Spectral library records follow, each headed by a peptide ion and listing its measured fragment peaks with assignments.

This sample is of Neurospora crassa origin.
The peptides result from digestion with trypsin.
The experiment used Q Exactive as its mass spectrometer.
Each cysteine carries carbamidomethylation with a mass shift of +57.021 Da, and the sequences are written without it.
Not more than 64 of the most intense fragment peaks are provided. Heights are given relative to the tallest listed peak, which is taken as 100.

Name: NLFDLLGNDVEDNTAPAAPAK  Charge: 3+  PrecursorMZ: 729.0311
• 101.072/9
• 102.055/11 imm. E
• 110.072/28
• 120.081/100 imm. F
• 129.103/63 y1-H2O
• 130.087/13 y1-NH3
• 136.076/12
• 141.102/25 int AP-CO
• 147.113/32 y1
• 155.118/15
• 167.082/9
• 169.098/35 int AP
• 169.134/29
• 172.072/10 int GN
• 173.129/10
• 175.119/26
• 181.061/13
• 183.113/22
• 183.150/21
• 187.108/13
• 197.104/9
• 197.129/18
• 198.088/17
• 200.140/98 a2
• 201.124/15 y2-NH3
• 211.144/8
• 218.150/15 y2
• 225.099/15
• 226.082/11
• 228.135/41 b2
• 229.119/14 int DL
• 230.078/9 int ND
• 240.135/29 int APA
• 243.109/10
• 244.166/8
• 263.103/14 int FD
• 277.670/12 y6++
• 281.114/10
• 287.100/20 int GND
• 296.198/10
• 297.192/9 y3-H2O
• 315.203/100 y3
• 323.136/11
• 326.172/11
• 330.181/11
• 341.148/8
• 358.175/11 b3-NH3
• 369.225/11
• 375.203/16 b3
• 376.186/17 int LFD
• 386.170/8 int GNDV
• 386.241/24 y4
• 400.182/9 int LGND
• 457.283/8 y5
• 485.346/8
• 490.228/17 b4
• 554.332/71 y6
• 603.316/10 b5
• 625.368/21 y7
• 626.379/9
• 697.688/18
• 716.883/11
• 812.910/22
• 881.444/11
Posterior probability: 99%

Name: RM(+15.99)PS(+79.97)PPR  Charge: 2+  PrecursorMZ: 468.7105
• 102.055/2
• 110.072/25
• 112.051/4
• 112.087/12 imm. R-NH3
• 113.072/4
• 115.087/7
• 116.071/5
• 120.081/5
• 129.066/2
• 129.102/27
• 130.087/5
• 136.062/11
• 136.077/4
• 141.102/5
• 147.113/4
• 152.057/22
• 155.119/2
• 157.109/6 y1-H2O
• 158.093/6 y1-NH3
• 167.082/8
• 169.098/3
• 172.072/6
• 175.119/38 y1
• 195.076/3
• 199.108/2
• 224.104/4
• 225.099/4
• 226.119/3
• 228.146/2
• 238.142/7
• 243.145/16
• 244.129/3
• 255.145/7 y2-NH3
• 258.088/5
• 264.136/4
• 270.143/7
• 271.140/5
• 272.172/20 y2
• 283.082/23
• 301.092/2
• 343.104/100
• 369.225/24 y3
• 371.099/14
• 379.209/12
• 387.722/79
• 389.109/14
• 396.728/17
• 398.216/4
• 406.219/19
• 411.212/4
• 412.256/2
• 419.721/20 parent-H3PO4++
• 426.210/4
• 428.728/9
• 432.220/5
• 451.065/20
• 455.235/19
• 519.250/8
• 535.300/11 y5-H3PO4
• 553.214/5
• 568.321/19
• 611.294/4
• 618.340/3
• 699.377/4
Posterior probability: 99%

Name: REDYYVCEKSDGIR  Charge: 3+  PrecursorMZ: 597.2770
• 102.055/15 imm. E
• 108.045/9
• 110.072/73
• 110.080/3
• 112.051/10
• 112.087/15 imm. R-NH3
• 115.087/11
• 116.071/8
• 117.091/4
• 120.081/43
• 129.103/100
• 130.087/10
• 133.044/16 imm. C(cam)
• 133.087/11
• 136.063/18
• 136.076/56 imm. Y
• 141.103/8
• 143.118/12
• 147.114/9
• 152.057/13
• 157.109/7 y1-H2O
• 158.093/10 y1-NH3
• 167.082/5
• 169.098/9
• 169.135/4
• 171.114/9
• 173.129/8
• 173.154/8
• 175.119/55 y1
• 183.150/10
• 185.093/8
• 191.119/3
• 197.130/3
• 201.124/7
• 209.104/3
• 213.088/4
• 215.140/5
• 226.155/4
• 240.135/11
• 244.166/9
• 254.162/3
• 272.173/8
• 302.733/5
• 345.225/34 y3
• 354.227/9
• 366.180/4
• 401.178/20 b3
• 460.253/3 y4
• 469.242/3
• 476.278/4
• 525.314/3
• 547.287/23 y5
• 547.805/13
• 564.238/27 b4
• 565.316/10
• 601.315/19
• 675.378/12 y6
• 699.313/11 a5
• 707.455/4
• 727.301/25 b5
• 798.382/10 a6
• 804.425/9 y7
• 826.385/9 b6
• 964.455/11 y8
Posterior probability: 99%

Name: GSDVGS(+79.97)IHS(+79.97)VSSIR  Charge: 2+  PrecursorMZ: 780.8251
• 101.071/16
• 110.072/39 imm. H
• 112.051/55
• 115.087/32
• 120.081/22
• 127.050/17 b2-H2O
• 129.103/61
• 130.086/13
• 136.062/76
• 136.076/36
• 141.103/31
• 147.113/24
• 152.057/60
• 155.082/13
• 157.097/25
• 167.082/29
• 169.097/39
• 169.134/21
• 175.119/99 y1
• 181.097/15
• 185.092/26
• 187.108/27
• 197.129/15
• 212.139/14
• 226.119/42
• 226.155/16
• 238.119/35
• 240.135/21
• 242.077/73 b3-H2O
• 244.166/60
• 256.130/20
• 260.088/59 b3
• 272.172/15
• 325.187/13
• 331.159/25
• 375.236/21 y3
• 384.213/31 y7-H3PO4++
• 397.173/20
• 433.200/24 y7++
• 462.268/51 y4
• 475.264/17
• 503.778/46
• 524.255/23 y9-H3PO4++
• 552.768/45 y10-H3PO4++
• 553.306/23
• 561.339/29 y5
• 570.286/16
• 602.298/20 y11-H3PO4++
• 630.357/52 y6-H3PO4
• 673.842/26
• 674.354/25
• 682.391/44
• 682.849/47
• 694.351/17
• 728.338/16 y6
• 731.836/16 parent-H3PO4++
• 732.346/18
• 767.419/100 y7-H3PO4
• 794.383/14
• 857.421/14
• 949.526/15
• 1006.543/70
• 1024.553/16
• 1104.518/14 y10-H3PO4
Posterior probability: 99%